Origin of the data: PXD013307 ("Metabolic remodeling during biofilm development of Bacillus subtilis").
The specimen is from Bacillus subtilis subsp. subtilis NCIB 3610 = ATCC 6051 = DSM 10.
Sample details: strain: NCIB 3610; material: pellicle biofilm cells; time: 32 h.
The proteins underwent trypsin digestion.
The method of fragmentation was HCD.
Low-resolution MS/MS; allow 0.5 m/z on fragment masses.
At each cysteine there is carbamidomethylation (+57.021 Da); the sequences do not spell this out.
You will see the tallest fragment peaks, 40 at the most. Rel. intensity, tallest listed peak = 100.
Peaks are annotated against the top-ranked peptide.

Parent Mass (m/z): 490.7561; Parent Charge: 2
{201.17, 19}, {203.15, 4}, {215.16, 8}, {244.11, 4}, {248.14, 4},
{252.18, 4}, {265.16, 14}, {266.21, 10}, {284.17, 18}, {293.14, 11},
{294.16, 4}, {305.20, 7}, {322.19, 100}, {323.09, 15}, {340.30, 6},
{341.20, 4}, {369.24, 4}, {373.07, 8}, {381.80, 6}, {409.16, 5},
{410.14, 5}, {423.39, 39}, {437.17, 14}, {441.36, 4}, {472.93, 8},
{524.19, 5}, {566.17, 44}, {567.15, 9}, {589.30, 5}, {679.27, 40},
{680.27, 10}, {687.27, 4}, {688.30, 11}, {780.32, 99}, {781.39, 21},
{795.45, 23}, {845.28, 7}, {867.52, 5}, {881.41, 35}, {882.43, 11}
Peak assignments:
| m/z | ion |
|---|---|
| 322.19 | y2+ +FR |
| 437.17 | y3+ +D |
| 566.17 | y4+ +E |
| 679.27 | y5+ +L |
| 340.30 | y5++ |
| 780.32 | y6+ +T |
| 881.41 | y7+ +T |
| 441.36 | y7++ |
| 201.17 | b2+ +VT |
| 305.20 | y2-NH3+ |
| 284.17 | b3-H2O+ |
| 567.15 | y4+ isotope |
| 680.27 | y5+ isotope |
| 781.39 | y6+ isotope |
| 882.43 | y7+ isotope |
Suggested sequence: VTTLEDFR (near certain)
Calculated monoisotopic mass: 979.4975 Da